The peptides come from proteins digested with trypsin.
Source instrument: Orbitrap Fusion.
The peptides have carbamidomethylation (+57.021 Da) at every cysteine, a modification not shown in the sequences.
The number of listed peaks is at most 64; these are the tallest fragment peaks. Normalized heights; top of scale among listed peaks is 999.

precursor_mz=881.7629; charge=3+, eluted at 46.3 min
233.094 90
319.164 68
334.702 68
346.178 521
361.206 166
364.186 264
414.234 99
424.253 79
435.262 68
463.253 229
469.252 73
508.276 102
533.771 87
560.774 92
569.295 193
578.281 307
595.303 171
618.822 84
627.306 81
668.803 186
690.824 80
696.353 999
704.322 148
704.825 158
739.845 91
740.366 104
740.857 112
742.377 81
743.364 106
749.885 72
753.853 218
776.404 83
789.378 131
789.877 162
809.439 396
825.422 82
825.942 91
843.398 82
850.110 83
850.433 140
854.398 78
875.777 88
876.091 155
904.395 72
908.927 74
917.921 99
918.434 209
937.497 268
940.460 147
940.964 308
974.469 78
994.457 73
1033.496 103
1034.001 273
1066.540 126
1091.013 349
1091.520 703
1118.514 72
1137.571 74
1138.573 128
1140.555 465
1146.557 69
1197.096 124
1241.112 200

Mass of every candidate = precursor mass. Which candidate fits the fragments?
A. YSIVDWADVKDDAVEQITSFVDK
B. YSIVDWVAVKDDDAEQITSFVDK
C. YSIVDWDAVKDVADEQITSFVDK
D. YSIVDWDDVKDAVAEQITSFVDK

D. Number of matched b and y ions: 23 for A, 23 for B, 20 for C and 26 for D.

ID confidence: highly likely, 95%
Assigned peaks: 696.353: y6, 1091.520: y19^2+ 13C, 346.178: b3-H2O, 1140.555: y20^2+, 809.439: y7, 1091.013: y19^2+, 940.964: y17^2+ 13C, 578.281: b5, 937.497: y8, 364.186: b3, 463.253: b4, 753.853: b13^2+, 569.295: y10^2+, 668.803: b11^2+, 595.303: y5, 361.206: y3, 789.877: b14^2+ 13C, 704.825: b12^2+ 13C, 876.091: precursor-NH3^3+, 704.322: b12^2+, 940.460: y17^2+, 789.378: b14^2+, 1066.540: y9, 1197.096: y21^2+, 1033.496: y18^2+, 508.276: y4, 414.234: VKDA internal, 917.921: b16^2+, 560.774: y10-NH3^2+, 233.094: b2-H2O, 533.771: y9^2+, 618.822: y11^2+, 974.469: b17^2+, 908.927: b16-H2O^2+, 1137.571: y10, 469.252: y8^2+